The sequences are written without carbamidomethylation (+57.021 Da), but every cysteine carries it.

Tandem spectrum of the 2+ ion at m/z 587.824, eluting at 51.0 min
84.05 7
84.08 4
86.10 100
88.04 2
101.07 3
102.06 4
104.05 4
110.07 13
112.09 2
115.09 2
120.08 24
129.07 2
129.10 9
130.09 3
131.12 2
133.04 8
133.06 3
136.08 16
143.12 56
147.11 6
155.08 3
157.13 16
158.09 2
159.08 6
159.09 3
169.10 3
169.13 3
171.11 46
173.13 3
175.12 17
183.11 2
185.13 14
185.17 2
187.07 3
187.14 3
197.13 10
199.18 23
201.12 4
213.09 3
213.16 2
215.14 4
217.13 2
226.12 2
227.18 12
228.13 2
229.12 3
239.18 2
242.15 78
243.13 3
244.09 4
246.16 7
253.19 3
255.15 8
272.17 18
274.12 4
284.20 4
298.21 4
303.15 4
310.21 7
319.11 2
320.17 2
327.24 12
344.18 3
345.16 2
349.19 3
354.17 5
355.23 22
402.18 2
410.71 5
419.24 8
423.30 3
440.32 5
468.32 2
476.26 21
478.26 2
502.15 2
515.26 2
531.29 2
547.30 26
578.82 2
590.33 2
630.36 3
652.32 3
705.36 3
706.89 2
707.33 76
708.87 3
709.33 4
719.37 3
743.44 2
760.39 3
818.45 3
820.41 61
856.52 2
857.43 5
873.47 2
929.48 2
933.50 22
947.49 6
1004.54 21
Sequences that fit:
#1 GIALLCAGFPR - 0.99
Monoisotopic mass: 1173.6328 Da
Share of listed intensity explained: 75%
Cleavages seen: 9 of 10
From protein: N-formylglutamate amidohydrolase (hutG2, Q0KCM1)
Neutral mass: 1173.633 Da
Residues the ladder does not order: G1-I2
Peaks accounted for: 86.10 (imm(L/I)), 242.15 (b3), 707.33 (y6), 820.41 (y7), 143.12 (a2), 171.11 (b2), 547.30 (y5), 120.08 (imm(F)), 199.18 (int. LL-CO), 355.23 (b4), 933.50 (y8), 1004.54 (y9), 476.26 (y4), 272.17 (y2), 175.12 (y1), 157.13 (int. IA-CO), 185.13 (int. IA), 227.18 (int. LL), 327.24 (a4), 419.24 (y3), 255.15 (y2-NH3), 133.04 (imm(C(cam))), 440.32 (a5), 354.17 (y6++), 410.71 (y7++), 274.12 (int. LC), 298.21 (int. IAL), 101.07 (int. AG-CO), 112.09 (imm(R-NH3)), 345.16 (int. LCA), 158.09 (y1-NH3), 402.18 (int. LCAG), 129.07 (int. AG), 578.82 (p-H2O++), 468.32 (b5)

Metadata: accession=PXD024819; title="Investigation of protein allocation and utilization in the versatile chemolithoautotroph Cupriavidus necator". The biological source of the sample is Cupriavidus necator H16. Sample details: strain: H16 (DSM 428); genome: GCA_000009285.2; material: whole cells; setting: chemostat steady state; medium: minimal medium, ammonium limitation (fructose carbon source); dilution rate: 0.25 per hour. Enzyme used for proteolysis: trypsin. Instrument used: Q Exactive HF. Fragmentation used: HCD.